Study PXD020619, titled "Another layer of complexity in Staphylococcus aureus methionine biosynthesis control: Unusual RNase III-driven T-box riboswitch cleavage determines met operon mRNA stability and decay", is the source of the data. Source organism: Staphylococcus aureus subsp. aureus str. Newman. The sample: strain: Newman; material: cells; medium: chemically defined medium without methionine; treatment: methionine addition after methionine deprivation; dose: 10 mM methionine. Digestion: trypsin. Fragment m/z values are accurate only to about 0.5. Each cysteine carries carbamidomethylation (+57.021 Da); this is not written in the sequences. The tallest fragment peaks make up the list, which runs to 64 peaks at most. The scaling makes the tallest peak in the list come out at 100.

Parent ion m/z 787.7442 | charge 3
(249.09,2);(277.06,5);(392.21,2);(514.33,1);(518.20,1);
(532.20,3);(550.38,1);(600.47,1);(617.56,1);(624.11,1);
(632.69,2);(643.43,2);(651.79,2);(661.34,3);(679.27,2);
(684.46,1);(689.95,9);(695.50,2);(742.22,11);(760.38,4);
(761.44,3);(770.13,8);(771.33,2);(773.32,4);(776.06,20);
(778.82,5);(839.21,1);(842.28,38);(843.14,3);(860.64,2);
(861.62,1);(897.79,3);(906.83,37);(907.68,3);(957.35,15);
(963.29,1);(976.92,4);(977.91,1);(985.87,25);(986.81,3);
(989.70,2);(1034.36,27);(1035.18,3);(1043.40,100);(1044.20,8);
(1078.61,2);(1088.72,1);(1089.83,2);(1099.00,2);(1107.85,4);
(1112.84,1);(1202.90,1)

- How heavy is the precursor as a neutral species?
  In daltons, 2360.211, from (m/z − 1.00728) × 3.

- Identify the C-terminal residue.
  Lysine (K)

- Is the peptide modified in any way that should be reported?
  The answer is no.

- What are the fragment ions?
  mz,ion
860.64,y8
742.22,y14++
842.28,y16++ +VT
906.83,y17++ +E
957.35,y18++ +T
985.87,y19++ +G
1043.40,y20++ +D
1107.85,y21++ +E
392.21,b3 +FED
897.79,y17-H2O++
1034.36,y20-H2O++
689.95,y20-H2O+++
661.34,b6-H2O
760.38,b7-H2O

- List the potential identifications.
  FEDGTEVTPALLVESGVVKNEK
Confidence in the match: near certain

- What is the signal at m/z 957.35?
  The peak at m/z 957.35 comes from y18++, that is, the last 18 residues (TEVTPALLVESGVVKNEK), charge 2+.

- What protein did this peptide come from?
  Large ribosomal subunit protein uL15 (rplO, A6QJ73), residues 85 to 106.

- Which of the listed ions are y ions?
  y8, y14, y16, y17, y18, y19, y20 and y21.

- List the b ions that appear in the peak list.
  b3.